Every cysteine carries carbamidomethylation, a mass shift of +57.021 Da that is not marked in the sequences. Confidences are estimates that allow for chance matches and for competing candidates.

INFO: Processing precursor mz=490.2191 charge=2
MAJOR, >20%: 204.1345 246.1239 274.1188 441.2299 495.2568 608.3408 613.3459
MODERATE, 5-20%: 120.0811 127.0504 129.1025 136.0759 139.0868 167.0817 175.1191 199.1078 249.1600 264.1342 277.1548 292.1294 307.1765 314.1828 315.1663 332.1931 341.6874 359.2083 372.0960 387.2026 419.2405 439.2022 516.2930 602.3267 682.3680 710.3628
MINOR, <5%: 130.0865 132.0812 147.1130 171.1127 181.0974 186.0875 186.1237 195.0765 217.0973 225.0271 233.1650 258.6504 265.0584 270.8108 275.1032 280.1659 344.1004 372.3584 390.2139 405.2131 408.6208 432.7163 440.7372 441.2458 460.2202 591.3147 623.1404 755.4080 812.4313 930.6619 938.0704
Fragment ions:
y1: 147.1130
y2: 204.1345
y3: 332.1931
y4: 495.2568
y5: 608.3408
y6: 755.4080
y7: 812.4313
b2: 225.0271
b3: 372.0960
y1-H2O: 129.1025
y1-NH3: 130.0865
y2-H2O: 186.1237
y3-H2O: 314.1828
y3-NH3: 315.1663
y5-NH3: 591.3147
b2-H3PO4: 127.0504
b3-H3PO4: 274.1188
b4-H3PO4: 387.2026
a3: 344.1004
precursor-H3PO4^2: 441.2299
internal QG: 186.0875
internal IY-CO: 249.1600
internal YQ-CO: 264.1342
internal IY: 277.1548
internal YQ: 292.1294
internal IYQ: 405.2131
imm F: 120.0811
imm Y: 136.0759
Plausible peptides:
1. S(+79.97)GFIYQGK, 99%
Chemical formula: C42H63N10O15P
Intensity explained: 67%
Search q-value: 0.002
Taxon: Mus musculus
Measured neutral mass: 978.424 Da
Peptide ends: one end was not made by the enzyme
Order not fixed by the main ion series: none

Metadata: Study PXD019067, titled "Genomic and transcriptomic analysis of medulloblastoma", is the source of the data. The sample was prepared from Mus musculus. Experimental condition: material: cerebellar neural progenitor cells (primary culture); extract: phosphopeptides. Digested with trypsin. Spectra from LTQ Orbitrap Elite.